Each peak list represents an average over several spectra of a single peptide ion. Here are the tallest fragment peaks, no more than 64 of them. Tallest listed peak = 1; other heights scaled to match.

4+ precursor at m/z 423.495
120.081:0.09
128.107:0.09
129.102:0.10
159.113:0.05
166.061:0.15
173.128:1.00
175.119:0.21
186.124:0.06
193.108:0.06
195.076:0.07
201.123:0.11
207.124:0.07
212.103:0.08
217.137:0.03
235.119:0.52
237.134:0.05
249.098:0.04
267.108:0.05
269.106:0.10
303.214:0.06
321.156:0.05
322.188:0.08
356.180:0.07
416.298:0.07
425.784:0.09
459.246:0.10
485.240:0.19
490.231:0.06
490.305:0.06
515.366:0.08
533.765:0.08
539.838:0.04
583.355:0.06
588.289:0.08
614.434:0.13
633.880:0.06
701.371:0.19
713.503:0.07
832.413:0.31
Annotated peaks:
175.12 y1
195.08 b2-17
212.10 b2
303.21 y2
416.30 y3
425.78 y7^2
490.31 y8^2
515.37 y4
539.84 y9^2
583.36 y10^2
614.43 y5
633.88 y11^2
713.50 y6
Leading candidate: NPNVTSVEHVVVLKR
Confidence in the match: very strong
Runners-up: nothing close
Mods: none | Elemental formula: C74H127N23O22 | Cleavages seen: 12 of 14 | Taxon: Escherichia coli | Order taken from the database: N1-P2, N3-V4

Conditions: Source species: Escherichia coli. For these spectra the fragmentation method was HCD.